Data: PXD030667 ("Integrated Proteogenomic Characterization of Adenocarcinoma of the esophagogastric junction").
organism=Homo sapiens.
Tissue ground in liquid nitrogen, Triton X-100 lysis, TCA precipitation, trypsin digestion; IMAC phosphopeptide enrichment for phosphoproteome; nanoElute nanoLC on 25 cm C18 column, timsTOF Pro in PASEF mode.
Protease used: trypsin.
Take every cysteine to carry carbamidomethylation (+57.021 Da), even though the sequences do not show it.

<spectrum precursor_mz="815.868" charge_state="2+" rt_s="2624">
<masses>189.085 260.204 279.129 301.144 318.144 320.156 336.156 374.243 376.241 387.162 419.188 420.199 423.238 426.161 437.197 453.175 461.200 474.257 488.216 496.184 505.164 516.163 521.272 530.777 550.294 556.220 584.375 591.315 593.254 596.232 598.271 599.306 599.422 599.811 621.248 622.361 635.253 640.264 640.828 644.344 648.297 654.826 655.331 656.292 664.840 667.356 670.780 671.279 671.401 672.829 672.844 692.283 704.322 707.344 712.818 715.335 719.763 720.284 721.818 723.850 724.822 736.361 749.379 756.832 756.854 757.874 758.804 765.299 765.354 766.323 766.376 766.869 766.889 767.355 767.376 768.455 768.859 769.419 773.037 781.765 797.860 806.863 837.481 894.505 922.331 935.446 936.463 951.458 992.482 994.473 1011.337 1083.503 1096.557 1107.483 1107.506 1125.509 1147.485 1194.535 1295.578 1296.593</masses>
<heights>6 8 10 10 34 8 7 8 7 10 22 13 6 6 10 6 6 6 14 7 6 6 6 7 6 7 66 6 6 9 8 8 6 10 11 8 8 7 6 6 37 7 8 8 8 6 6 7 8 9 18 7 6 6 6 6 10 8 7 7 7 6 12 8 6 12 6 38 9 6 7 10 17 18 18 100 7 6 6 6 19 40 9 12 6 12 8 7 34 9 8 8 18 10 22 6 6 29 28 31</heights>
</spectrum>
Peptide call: TSFTSDGS[Phospho]PSPLGGIK
Conf.: confident, 99%
Modifications: phosphorylation on S8
Monoisotopic mass: 1629.7287 Da
Protein: 5'-3' exoribonuclease 2 (XRN2, Q9H0D6)
Protein positions: 478-493
Measured neutral mass: 1629.721 Da
Order not shown by the fragments: P11-L12, G13-K16
Assigned peaks: y4 374.243, y6 584.375, y7 671.401, y8 768.455, y9 935.446, y10 992.482, y11 1107.506, y12 1194.535, y13 1295.578, y13^2+ 648.297, y14^2+ 721.818, y15^2+ 765.354, b2 189.085, b3 336.156, b4 437.197, y9-H3PO4 837.481, y10-H3PO4 894.505, y12-H3PO4 1096.557, y13-H3PO4^2+ 599.306, y14-H3PO4^2+ 672.844, y14-H2O^2+ 712.818, y15-NH3^2+ 756.832, b3-H2O 318.144, b4-H2O 419.188, b6-H2O 621.248, b8-H3PO4 765.299, p-H3PO4^2+ 766.889, p-H2O^2+ 806.863, y13-H3PO4^2+ isotope 599.811, y13 isotope 1296.593